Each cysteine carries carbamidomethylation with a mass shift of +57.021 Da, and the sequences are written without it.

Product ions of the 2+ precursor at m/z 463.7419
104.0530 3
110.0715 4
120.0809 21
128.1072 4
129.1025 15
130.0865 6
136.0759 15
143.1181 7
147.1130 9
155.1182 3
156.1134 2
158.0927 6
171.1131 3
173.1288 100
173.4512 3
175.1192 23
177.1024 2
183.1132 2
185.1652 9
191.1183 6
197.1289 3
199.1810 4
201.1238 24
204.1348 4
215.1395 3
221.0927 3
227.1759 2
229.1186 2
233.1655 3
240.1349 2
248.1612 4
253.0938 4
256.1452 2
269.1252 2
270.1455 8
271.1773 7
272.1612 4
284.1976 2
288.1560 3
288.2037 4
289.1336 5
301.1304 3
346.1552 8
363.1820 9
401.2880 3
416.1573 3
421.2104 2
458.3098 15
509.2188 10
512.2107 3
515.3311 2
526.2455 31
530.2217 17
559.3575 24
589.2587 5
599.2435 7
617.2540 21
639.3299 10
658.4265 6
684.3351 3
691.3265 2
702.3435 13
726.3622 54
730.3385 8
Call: SLSIYGMR
Probability correct: 0.98
Mods: none | Share of listed intensity explained: 53% | Cleavages seen: 5 of 7 | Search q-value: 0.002 | Protein's organism: Fusobacterium nucleatum
Peaks accounted for:
173.1288,a2
726.3622,y6
526.2455,y4
201.1238,b2
175.1192,y1
136.0759,imm. Y
509.2188,y4-NH3
639.3299,y5
363.1820,y3
270.1455,b3-H2O
346.1552,y3-NH3
158.0927,y1-NH3
289.1336,y2-NH3
288.1560,b3
104.0530,imm. M
221.0927,int. YG
421.2104,int. SIYG
183.1132,b2-H2O
Probable co-eluting peptide: EREDSIVTGIIR/3 at m/z 463.26, with y2 288.2037, y3 401.2880, y4 458.3098, b4 530.2217, y5 559.3575, b5 617.2540, y6 658.4265, b6 730.3385

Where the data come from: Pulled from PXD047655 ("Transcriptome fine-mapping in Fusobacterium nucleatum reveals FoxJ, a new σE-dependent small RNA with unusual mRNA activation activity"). Sample species: Fusobacterium nucleatum subsp. nucleatum ATCC 23726. Sample conditions: strain: ATCC 23726; material: cells; genome: NZ_CP028109.1. Protein digestion was performed with trypsin. These are HCD spectra acquired on Orbitrap Fusion.